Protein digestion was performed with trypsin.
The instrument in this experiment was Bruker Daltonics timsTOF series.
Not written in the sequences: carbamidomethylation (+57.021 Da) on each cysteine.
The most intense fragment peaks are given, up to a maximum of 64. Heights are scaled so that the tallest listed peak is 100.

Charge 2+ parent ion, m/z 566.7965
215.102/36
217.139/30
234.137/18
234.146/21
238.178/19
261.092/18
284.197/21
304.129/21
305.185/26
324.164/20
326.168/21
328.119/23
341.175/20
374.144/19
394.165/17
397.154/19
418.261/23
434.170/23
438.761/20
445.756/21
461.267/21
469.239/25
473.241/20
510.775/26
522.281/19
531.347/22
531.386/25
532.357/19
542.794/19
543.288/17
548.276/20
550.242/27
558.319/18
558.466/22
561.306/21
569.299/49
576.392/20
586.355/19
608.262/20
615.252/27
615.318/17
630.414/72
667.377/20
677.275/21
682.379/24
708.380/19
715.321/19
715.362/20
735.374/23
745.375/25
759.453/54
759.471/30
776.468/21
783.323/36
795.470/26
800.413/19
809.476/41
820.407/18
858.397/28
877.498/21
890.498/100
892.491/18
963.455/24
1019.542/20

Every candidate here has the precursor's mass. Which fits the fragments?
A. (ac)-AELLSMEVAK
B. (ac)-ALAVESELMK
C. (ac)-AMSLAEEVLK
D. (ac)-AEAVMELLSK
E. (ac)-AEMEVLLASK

E fits best. How many b and y ions does each candidate match? 3 for A, 1 for B, 1 for C, 4 for D and 11 for E.

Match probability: 85%
Peak annotations:
| m/z | ion |
|---|---|
| 215.102 | a(2) |
| 234.146 | y(2) |
| 305.185 | y(3) |
| 374.144 | b(3) |
| 418.261 | y(4) |
| 445.756 | y(8)²⁺ |
| 473.241 | int MEVL |
| 531.347 | y(5) |
| 630.414 | y(6) |
| 715.321 | b(6) |
| 759.453 | y(7) |
| 890.498 | y(8) |
| 1019.542 | y(9) |